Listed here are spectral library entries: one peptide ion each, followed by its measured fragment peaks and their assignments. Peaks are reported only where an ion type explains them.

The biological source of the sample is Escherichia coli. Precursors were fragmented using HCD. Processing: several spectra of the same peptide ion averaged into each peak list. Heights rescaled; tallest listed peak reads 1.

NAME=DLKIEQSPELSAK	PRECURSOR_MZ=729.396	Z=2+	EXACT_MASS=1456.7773
No. | mz | int | Ion
1 | 101.071 | 0.03 | immonium Q
2 | 101.108 | 0.01 | immonium K
3 | 102.055 | 0.01 | immonium E
4 | 129.102 | 1.00 | y1-H2O
5 | 130.087 | 0.05 | y1-NH3
6 | 147.113 | 0.12 | y1
7 | 199.108 | 0.01 | internal PE-CO
8 | 200.139 | 0.02 | y2-H2O
9 | 201.123 | 0.12 | a2
10 | 218.150 | 0.08 | y2
11 | 227.103 | 0.02 | internal PE
12 | 229.118 | 0.03 | b2
13 | 258.108 | 0.02 | internal EQ
14 | 305.182 | 0.10 | y3
15 | 339.203 | 0.05 | b3-H2O
16 | 340.187 | 0.03 | b3-NH3
17 | 353.219 | 0.01 | internal KIE-H2O
18 | 355.270 | 0.01 | internal LKI
19 | 357.214 | 0.08 | b3
20 | 371.230 | 0.02 | internal KIE
21 | 418.266 | 0.07 | y4
22 | 442.302 | 0.02 | a4
23 | 452.288 | 0.06 | b4-H2O
24 | 470.300 | 0.18 | b4
25 | 599.342 | 0.05 | b5
26 | 606.334 | 0.02 | y11-H2O++
27 | 606.829 | 0.03 | y11-NH3++
28 | 615.341 | 0.25 | y11++
29 | 644.362 | 0.15 | y6
30 | 671.883 | 0.10 | y12++
31 | 713.376 | 0.02 | y7-H2O
32 | 720.393 | 0.04 | precursor-H2O++
33 | 720.888 | 0.04 | precursor-NH3++
34 | 727.398 | 0.03 | b6
35 | 797.402 | 0.02 | b7-NH3
36 | 814.429 | 0.03 | b7
37 | 841.438 | 0.03 | y8-H2O
38 | 842.427 | 0.06 | y8-NH3
39 | 859.452 | 0.10 | y8
40 | 970.485 | 0.06 | y9-H2O
41 | 988.494 | 0.36 | y9
42 | 1012.540 | 0.16 | a9
43 | 1040.522 | 0.04 | b9
44 | 1083.562 | 0.03 | y10-H2O
45 | 1101.579 | 0.33 | y10
46 | 1229.673 | 0.04 | y11
Confidence in the match: 99%

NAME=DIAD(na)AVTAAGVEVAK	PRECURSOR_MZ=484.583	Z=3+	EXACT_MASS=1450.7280
No. | mz | int | Ion
1 | 102.055 | 0.02 | immonium E
2 | 129.066 | 0.02 | internal AG
3 | 129.102 | 0.17 | y1-H2O
4 | 130.087 | 0.11 | y1-NH3
5 | 145.097 | 0.01 | internal TA-CO
6 | 147.113 | 0.16 | y1
7 | 155.082 | 0.01 | internal TA-H2O
8 | 157.097 | 0.02 | internal GV
9 | 173.092 | 0.01 | internal TA
10 | 200.140 | 0.03 | y2-H2O
11 | 201.124 | 1.00 | a2
12 | 218.150 | 0.13 | y2
13 | 228.135 | 0.01 | internal AGV
14 | 286.140 | 0.03 | internal GVE
15 | 300.156 | 0.02 | b3
16 | 317.219 | 0.04 | y3
17 | 357.177 | 0.03 | internal AGVE
18 | 428.254 | 0.03 | y4-H2O
19 | 437.163 | 0.02 | b4
20 | 446.263 | 0.03 | y4
21 | 508.202 | 0.02 | b5
22 | 545.332 | 0.01 | y5
23 | 576.796 | 0.03 | y12++
24 | 579.275 | 0.02 | a6
25 | 602.352 | 0.06 | y6
26 | 607.272 | 0.02 | b6
27 | 612.315 | 0.10 | y13++
28 | 673.389 | 0.03 | y7
29 | 680.323 | 0.02 | a7
30 | 690.308 | 0.03 | b7-H2O
31 | 708.319 | 0.03 | b7
32 | 751.360 | 0.04 | a8
33 | 779.359 | 0.03 | b8
34 | 879.420 | 0.03 | a10
35 | 907.414 | 0.08 | b10
Confidence in the match: 99%

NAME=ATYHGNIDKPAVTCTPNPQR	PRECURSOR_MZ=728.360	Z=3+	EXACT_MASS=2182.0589
No. | mz | int | Ion
1 | 110.072 | 1.00 | immonium H
2 | 136.076 | 0.58 | immonium Y
3 | 141.103 | 0.37 | internal PA-CO
4 | 169.098 | 0.64 | internal PA
5 | 172.072 | 0.12 | internal GN
6 | 175.119 | 0.28 | y1
7 | 195.088 | 0.11 | internal HG
8 | 226.119 | 0.31 | internal PQ
9 | 244.130 | 0.12 | internal DK
10 | 268.166 | 0.16 | internal PAV
11 | 273.135 | 0.11 | internal YH-CO
12 | 301.130 | 0.15 | internal YH
13 | 309.131 | 0.09 | internal HGN
14 | 383.205 | 0.29 | y3-NH3
15 | 400.231 | 0.19 | y3
16 | 445.220 | 0.15 | a4
17 | 473.215 | 0.13 | b4
18 | 594.300 | 0.09 | y5-NH3
19 | 611.328 | 0.60 | y5
20 | 644.280 | 0.19 | b6
21 | 712.373 | 0.15 | y6
22 | 757.364 | 0.14 | b7
23 | 815.384 | 0.42 | y7
24 | 872.396 | 0.37 | b8
25 | 916.433 | 0.93 | y8
26 | 1015.500 | 0.37 | y9
27 | 1086.536 | 0.25 | y10
28 | 1183.591 | 0.47 | y11
Confidence in the match: 99%

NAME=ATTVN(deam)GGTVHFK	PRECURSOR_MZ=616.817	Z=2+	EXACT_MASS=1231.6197
No. | mz | int | Ion
1 | 110.072 | 0.27 | immonium H
2 | 120.081 | 0.04 | immonium F
3 | 129.103 | 0.19 | y1-H2O
4 | 130.087 | 0.07 | y1-NH3
5 | 145.098 | 0.19 | a2
6 | 147.113 | 0.12 | y1
7 | 155.081 | 0.15 | b2-H2O
8 | 173.093 | 0.17 | b2
9 | 173.129 | 0.55 | internal TV-CO
10 | 175.107 | 0.04 | internal TT-CO
11 | 183.113 | 0.06 | internal TV-H2O
12 | 185.092 | 0.08 | internal TT-H2O
13 | 201.124 | 0.16 | internal TV
14 | 203.103 | 0.05 | internal TT
15 | 256.129 | 0.78 | b3-H2O
16 | 274.140 | 0.09 | b3
17 | 285.135 | 0.10 | internal HF
18 | 294.181 | 0.14 | y2
19 | 316.151 | 0.04 | internal TVN(deam)
20 | 355.197 | 0.11 | b4-H2O
21 | 431.241 | 0.30 | y3
22 | 480.254 | 0.06 | y9++
23 | 530.310 | 0.05 | y4
24 | 688.378 | 0.08 | y6
25 | 745.401 | 0.26 | y7
26 | 842.416 | 0.10 | y8-H2O
27 | 860.427 | 1.00 | y8
28 | 941.483 | 0.03 | y9-H2O
29 | 959.495 | 0.22 | y9
30 | 1060.545 | 0.11 | y10
Confidence in the match: 99%

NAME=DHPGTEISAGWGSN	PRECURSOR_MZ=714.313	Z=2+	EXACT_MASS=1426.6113
No. | mz | int | Ion
1 | 133.061 | 1.00 | y1
2 | 145.061 | 0.08 | internal GS
3 | 159.092 | 0.65 | immonium W
4 | 202.083 | 0.08 | y2-H2O
5 | 203.067 | 0.23 | y2-NH3
6 | 216.096 | 0.12 | internal SAG
7 | 220.093 | 0.41 | y2
8 | 225.099 | 0.07 | a2
9 | 253.094 | 0.46 | b2
10 | 259.104 | 0.35 | y3-H2O
11 | 277.115 | 0.29 | y3
12 | 331.139 | 0.06 | internal WGS
13 | 385.172 | 0.13 | internal PGTE
14 | 388.163 | 0.06 | internal GWGS
15 | 402.183 | 0.04 | internal SAGW
16 | 410.186 | 0.04 | b8-H2O++
17 | 445.185 | 0.06 | y4-H2O
18 | 445.706 | 0.04 | b9-H2O++
19 | 446.170 | 0.05 | y4-NH3
20 | 463.194 | 0.09 | y4
21 | 483.220 | 0.03 | b10++
22 | 498.258 | 0.11 | internal PGTEI
23 | 502.208 | 0.04 | y5-H2O
24 | 508.217 | 0.05 | b5
25 | 520.217 | 0.07 | y5
26 | 585.289 | 0.05 | internal PGTEIS
27 | 591.255 | 0.04 | y6
28 | 604.770 | 0.05 | b12++
29 | 619.248 | 0.06 | b6-H2O
30 | 637.260 | 0.21 | b6
31 | 678.290 | 0.04 | y7
32 | 705.306 | 0.05 | precursor-H2O++
33 | 722.346 | 0.08 | a7
34 | 732.334 | 0.04 | b7-H2O
35 | 750.344 | 0.28 | b7
36 | 819.367 | 0.12 | b8-H2O
37 | 837.377 | 0.15 | b8
38 | 880.414 | 0.03 | a9
39 | 890.402 | 0.17 | b9-H2O
40 | 908.412 | 0.15 | b9
41 | 937.432 | 0.05 | a10
42 | 947.422 | 0.08 | b10-H2O
43 | 965.434 | 0.66 | b10
44 | 1123.516 | 0.21 | a11
45 | 1133.502 | 0.03 | b11-H2O
46 | 1151.515 | 0.19 | b11
47 | 1208.541 | 0.19 | b12
48 | 1277.552 | 0.05 | b13-H2O
49 | 1295.560 | 0.05 | b13
Confidence in the match: 99%